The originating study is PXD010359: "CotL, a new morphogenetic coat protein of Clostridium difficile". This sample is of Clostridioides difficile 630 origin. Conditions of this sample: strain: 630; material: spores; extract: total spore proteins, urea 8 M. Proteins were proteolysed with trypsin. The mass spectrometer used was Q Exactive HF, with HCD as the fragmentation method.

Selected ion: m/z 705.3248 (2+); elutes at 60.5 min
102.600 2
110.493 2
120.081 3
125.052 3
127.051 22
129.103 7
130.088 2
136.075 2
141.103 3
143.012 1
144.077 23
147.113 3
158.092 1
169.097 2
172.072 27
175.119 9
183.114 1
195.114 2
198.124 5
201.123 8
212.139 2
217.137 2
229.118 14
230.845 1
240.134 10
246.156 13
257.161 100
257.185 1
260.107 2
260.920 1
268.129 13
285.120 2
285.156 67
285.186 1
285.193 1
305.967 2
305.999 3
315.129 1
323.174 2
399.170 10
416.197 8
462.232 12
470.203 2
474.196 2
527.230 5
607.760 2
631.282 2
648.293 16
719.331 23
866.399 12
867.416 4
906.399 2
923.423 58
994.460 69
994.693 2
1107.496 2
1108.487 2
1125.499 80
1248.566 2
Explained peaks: nothing assigned
Interpretation: unassigned
Neutral mass: 1408.635 Da